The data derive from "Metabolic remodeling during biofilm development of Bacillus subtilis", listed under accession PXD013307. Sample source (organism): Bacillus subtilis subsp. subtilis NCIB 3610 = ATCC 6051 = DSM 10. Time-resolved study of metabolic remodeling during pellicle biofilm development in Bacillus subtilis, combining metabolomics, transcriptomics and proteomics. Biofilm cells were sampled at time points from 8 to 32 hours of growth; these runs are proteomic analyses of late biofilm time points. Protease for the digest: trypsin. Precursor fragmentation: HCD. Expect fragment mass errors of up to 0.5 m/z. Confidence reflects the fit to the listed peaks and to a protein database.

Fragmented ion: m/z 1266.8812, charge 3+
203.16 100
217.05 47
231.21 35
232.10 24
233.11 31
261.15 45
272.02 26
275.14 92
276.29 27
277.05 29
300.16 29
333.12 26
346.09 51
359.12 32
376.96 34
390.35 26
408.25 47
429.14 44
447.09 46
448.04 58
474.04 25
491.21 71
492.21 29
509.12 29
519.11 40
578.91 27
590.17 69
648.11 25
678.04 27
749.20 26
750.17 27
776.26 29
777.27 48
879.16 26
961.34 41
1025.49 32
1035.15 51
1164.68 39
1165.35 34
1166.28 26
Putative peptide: MVDTC(+57.02)AAEFESETPYFYSTYEEENESVVTDKK [very likely]
Modifications: carbamidomethylation on C5; Explained intensity: 48%; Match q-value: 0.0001; Protein: Carbamoyl phosphate synthase pyrimidine-specific large chain (pyrAB, P25994); Observed mass: 3797.622 Da; Residues whose order the peaks leave open: M1-V2, C5-A6, E8-F9, E10-T13, P14-F16, Y17-E25, S26-V27
Fragment ions:
m/z 203.16: a2
m/z 231.21: b2
m/z 275.14: y2
m/z 346.09: b3
m/z 390.35: y3
m/z 429.14: b4-18
m/z 447.09: b4
m/z 491.21: y4
m/z 492.21: y4 13C
m/z 590.17: y5
m/z 678.04: b6
m/z 749.20: b7
m/z 776.26: y7
m/z 961.34: y16^2+
m/z 1025.49: b9
m/z 1164.68: y19^2+